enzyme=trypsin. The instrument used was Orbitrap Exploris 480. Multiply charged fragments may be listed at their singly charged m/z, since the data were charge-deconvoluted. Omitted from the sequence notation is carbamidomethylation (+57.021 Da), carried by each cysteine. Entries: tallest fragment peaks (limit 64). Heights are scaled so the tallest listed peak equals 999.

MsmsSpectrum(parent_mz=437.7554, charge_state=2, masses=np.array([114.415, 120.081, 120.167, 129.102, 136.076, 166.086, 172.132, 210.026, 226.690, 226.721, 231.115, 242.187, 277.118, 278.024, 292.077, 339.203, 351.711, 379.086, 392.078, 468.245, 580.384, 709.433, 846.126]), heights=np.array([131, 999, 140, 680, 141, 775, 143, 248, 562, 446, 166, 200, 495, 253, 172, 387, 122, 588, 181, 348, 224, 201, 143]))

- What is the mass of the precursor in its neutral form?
  In daltons, 873.496, from (m/z − 1.00728) × 2.

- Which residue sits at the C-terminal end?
  Phenylalanine, i.e. F.

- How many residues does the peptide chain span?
  7 residues in total.

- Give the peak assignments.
  166.086 = y1 +F | 242.187 = b2 +KL | 580.384 = b5 +PIQ | 709.433 = b6 +E | 277.118 = y2-H2O | 339.203 = int. PIQ | 468.245 = int. PIQE | 120.081 = imm F

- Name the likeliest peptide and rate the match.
  * KLPIQEF - 90%

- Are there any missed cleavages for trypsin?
  1, located after K1.

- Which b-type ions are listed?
  b2, b5 and b6.

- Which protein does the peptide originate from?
  Flap endonuclease 1 (FEN1, P39748), residues 201 to 207.